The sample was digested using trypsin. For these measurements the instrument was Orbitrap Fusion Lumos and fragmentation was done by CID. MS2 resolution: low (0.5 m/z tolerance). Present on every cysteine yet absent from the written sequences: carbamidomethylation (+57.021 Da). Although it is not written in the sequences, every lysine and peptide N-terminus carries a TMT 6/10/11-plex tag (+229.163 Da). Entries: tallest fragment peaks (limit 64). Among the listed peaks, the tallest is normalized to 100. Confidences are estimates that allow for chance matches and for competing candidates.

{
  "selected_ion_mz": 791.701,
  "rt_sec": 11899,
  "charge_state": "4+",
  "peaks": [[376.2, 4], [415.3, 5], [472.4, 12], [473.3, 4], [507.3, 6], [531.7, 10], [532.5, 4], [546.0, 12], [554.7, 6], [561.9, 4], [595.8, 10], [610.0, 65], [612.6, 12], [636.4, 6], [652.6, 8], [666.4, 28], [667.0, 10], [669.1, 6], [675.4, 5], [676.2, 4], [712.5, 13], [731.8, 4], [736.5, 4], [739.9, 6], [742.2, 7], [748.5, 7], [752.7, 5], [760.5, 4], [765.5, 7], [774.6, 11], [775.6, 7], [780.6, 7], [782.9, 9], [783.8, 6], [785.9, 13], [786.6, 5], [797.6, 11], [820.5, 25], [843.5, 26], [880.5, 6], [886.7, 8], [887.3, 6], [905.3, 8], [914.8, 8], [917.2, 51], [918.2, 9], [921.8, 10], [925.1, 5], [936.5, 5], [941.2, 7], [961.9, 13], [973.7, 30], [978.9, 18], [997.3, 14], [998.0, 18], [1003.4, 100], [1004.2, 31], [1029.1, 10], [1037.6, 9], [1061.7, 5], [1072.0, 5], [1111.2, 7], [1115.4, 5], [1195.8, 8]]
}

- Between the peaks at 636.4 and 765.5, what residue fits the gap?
  Difference 129.1, in line with glutamate (E) (residue mass 129.0).

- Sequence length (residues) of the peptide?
  18 residues.

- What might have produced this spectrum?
  IKENFQIFDFSLTKEEMK
Posterior probability: 99%

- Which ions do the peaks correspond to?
  y1 376.2
y2 507.3
y3 636.4
y4 765.5
y6(2+) 612.6
y8(2+) 712.5
y9(2+) 785.9
y11(2+) 917.2
y12(2+) 973.7
y13(2+) 1037.6
y14(2+) 1111.2
b3(2+) 415.3
b4(2+) 472.4
b5(2+) 546.0
b6(2+) 610.0
b7(2+) 666.4
b8(2+) 739.9
b9(2+) 797.6
y4-NH3 748.5
y10(2+) or b15(3+) 843.5

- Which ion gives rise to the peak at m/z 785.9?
  m/z 785.9 = y9(2+); the last 9 residues (FSLTKEEMK), charge 2+.